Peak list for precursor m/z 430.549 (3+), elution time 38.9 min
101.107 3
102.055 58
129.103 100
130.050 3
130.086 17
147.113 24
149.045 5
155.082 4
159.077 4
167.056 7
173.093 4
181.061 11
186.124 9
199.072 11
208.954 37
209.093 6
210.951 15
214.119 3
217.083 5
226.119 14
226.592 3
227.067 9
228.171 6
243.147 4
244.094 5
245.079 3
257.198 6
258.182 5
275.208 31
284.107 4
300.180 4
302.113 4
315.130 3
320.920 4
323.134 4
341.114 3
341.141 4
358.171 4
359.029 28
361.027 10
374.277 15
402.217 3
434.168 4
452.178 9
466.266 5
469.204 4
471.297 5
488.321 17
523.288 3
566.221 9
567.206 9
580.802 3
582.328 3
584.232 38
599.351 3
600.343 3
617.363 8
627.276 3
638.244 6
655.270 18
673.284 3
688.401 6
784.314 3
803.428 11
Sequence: EDNKDAENVKK
Estimated confidence: high
Chemical formula: C52H88N16O22
Assigned peaks: 129.103: y1-H2O; 102.055: a1; 584.232: b5-H2O; 275.208: y2; 147.113: y1; 655.270: b6-H2O; 488.321: y4; 130.086: y1-NH3; 374.277: y3; 803.428: y7; 227.067: b2-H2O; 186.124: int NV-CO; 617.363: y5; 257.198: y2-H2O; 688.401: y6; 228.171: int VK; 217.083: a2; 471.297: y4-NH3; 258.182: y2-NH3; 244.094: int EN; 466.266: y8++; 469.204: b4-H2O; 358.171: int DNK; 243.147: int NK; 300.180: y5-H2O++; 315.130: int AEN; 341.114: b3-H2O; 599.351: y5-H2O; 784.314: b7-H2O; 101.107: Imm-K; 673.284: b6; 245.079: b2; 600.343: y5-NH3; 214.119: int NV; 523.288: y9++; 580.802: y10++; 402.217: y7++

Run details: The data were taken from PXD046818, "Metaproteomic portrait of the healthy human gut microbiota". Experimental condition: organism: human gut metagenome; material: feces; clinical group: healthy. Protease: trypsin. Precursors were fragmented using HCD; instrument: orbitrap.